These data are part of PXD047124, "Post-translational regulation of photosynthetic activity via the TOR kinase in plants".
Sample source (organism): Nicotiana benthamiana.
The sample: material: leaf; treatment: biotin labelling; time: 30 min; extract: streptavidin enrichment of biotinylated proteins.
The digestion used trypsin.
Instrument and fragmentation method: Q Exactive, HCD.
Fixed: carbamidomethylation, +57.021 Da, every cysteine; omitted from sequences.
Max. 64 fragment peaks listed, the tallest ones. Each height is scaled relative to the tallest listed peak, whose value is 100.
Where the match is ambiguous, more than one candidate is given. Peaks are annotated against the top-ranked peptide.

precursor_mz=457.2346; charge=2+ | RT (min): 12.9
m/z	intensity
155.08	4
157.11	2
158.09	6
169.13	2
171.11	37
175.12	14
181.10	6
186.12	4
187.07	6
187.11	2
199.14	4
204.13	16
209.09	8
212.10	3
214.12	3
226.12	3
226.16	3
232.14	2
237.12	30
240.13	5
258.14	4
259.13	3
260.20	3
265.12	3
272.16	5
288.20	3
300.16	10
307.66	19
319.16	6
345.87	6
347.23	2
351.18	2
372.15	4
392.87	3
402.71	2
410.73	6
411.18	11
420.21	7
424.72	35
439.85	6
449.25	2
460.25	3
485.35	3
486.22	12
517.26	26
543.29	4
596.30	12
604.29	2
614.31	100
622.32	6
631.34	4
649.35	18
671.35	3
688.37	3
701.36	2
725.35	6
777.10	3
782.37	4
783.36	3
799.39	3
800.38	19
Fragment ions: y2 +GK (204.13), y3 +D (319.16), y4 +T (420.21), y5 +P (517.26), y5^2 (259.13), y6 +P (614.31), y6^2 (307.66), y8 +GE (800.38), b2 +LG (171.11), b3 +E (300.16), y2-H2O (186.12), y2-NH3 (187.11), y6-H2O (596.30), y7-H2O (725.35), y8-H2O (782.37), y8-NH3 (783.36), a3 (272.16), internal GE (187.07)
Suggested sequence: LGEPPTDGK, probability 0.99
PTMs: none; Formula: C39H64N10O15; Calculated mass: 912.4553 Da; Precursor mass error: -0.7 ppm; Share of listed intensity explained: 53%; Cleavages seen: 7 of 8; Neutral mass: 912.455 Da